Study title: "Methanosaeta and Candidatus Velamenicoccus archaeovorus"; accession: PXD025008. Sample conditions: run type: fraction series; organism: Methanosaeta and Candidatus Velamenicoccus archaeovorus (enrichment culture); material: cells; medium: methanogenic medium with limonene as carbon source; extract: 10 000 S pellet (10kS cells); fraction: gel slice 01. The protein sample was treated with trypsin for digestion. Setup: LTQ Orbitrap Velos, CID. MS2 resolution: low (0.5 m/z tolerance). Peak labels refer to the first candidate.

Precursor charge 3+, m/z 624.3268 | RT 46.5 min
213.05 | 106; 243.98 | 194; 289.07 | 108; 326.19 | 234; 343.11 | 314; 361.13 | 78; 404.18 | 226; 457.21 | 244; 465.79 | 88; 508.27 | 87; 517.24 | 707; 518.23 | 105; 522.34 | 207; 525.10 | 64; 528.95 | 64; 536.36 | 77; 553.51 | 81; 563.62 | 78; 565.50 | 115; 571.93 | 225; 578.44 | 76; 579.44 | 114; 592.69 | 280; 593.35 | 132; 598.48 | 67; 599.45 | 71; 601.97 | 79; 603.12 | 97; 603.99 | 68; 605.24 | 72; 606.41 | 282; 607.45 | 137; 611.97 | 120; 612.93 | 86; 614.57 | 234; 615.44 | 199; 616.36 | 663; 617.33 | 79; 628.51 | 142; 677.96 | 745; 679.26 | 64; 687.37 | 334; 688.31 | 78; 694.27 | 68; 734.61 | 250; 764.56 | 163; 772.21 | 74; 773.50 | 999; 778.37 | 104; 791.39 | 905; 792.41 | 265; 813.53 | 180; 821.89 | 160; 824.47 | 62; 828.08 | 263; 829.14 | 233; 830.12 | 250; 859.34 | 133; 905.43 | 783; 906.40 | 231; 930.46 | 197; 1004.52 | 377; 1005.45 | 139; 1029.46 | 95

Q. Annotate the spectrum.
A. 289.07 -> y2 +NR | 404.18 -> y3 +D | 517.24 -> y4 +I | 616.36 -> y5 +V | 687.37 -> y6 +A | 579.44 -> y10(2+) | 773.50 -> y14(2+) | 830.12 -> y15(2+) +L | 213.05 -> b2 +IV | 326.19 -> b3 +L | 813.53 -> b8 | 528.95 -> b10(2+) +DQ | 628.51 -> b12(2+) +QA | 677.96 -> b13(2+) +V | 734.61 -> b14(2+) +I | 518.23 -> y4 M+1 | 617.33 -> y5 M+1 | 688.31 -> y6 M+1

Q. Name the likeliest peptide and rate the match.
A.
* IVLPGM[+15.9949]SVDQQAVIDNR	95%

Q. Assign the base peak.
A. The ion y14(2+) accounts for m/z 773.50: the last 14 residues (PGMSVDQQAVIDNR), charge 2+.

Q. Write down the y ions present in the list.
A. y2, y3, y4, y5, y6, y10, y14 and y15.